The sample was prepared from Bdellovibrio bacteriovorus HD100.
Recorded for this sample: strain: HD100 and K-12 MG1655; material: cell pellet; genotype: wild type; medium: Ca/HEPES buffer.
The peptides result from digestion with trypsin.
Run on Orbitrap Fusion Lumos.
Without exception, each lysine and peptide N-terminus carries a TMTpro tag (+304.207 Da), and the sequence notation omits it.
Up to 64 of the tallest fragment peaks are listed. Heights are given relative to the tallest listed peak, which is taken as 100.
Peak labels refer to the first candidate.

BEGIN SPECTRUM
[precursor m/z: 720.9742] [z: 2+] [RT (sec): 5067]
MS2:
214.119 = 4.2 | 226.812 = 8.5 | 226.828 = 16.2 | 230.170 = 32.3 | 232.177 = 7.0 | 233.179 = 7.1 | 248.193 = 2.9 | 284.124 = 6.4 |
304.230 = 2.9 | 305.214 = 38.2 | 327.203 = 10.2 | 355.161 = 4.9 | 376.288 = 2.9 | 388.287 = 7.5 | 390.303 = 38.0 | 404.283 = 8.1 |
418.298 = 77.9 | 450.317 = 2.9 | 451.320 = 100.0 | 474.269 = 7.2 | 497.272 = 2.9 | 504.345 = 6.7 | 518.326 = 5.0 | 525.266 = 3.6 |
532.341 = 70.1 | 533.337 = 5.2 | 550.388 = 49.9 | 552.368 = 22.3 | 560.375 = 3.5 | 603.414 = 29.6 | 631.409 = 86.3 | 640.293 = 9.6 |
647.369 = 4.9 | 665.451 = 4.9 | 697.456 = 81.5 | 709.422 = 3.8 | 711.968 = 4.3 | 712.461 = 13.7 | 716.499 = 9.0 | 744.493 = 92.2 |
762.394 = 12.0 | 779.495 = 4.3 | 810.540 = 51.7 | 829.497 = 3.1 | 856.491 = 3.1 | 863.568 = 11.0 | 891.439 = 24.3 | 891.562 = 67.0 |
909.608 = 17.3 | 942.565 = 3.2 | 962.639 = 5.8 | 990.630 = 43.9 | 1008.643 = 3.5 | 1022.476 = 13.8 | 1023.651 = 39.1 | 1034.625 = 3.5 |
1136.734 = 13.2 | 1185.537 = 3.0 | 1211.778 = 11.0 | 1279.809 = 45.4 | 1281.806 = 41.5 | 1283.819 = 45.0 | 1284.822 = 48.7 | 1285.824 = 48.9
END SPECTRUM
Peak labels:
  451.320 y1+ +K
  550.388 y2+ +V
  697.456 y3+ +F
  810.540 y4+ +L
  909.608 y5+ +V
  1023.651 y6+ +N
  418.298 b1+ +I
  532.341 b2+ +N
  631.409 b3+ +V
  744.493 b4+ +L
  891.562 b5+ +F
  990.630 b6+ +V
  390.303 a1+
  504.345 a2+
  603.414 a3+
  716.499 a4+
  863.568 a5+
  962.639 a6+
  711.968 p-H2O++
  712.461 p-NH3++
  214.119 int(NV)
  327.203 int(NVL)
  474.269 int(NVLF)
  305.214 whole tag
Best match: INVLFVK (confidence 99%)
Modified residues: only the fixed ones | Molecular formula: C57[13C]14H119N11[15N]4O15 | Bond coverage: 6 of 6 | Organism: Bdellovibrio bacteriovorus | Observed mass: 1439.934 Da | Order not shown by the fragments: none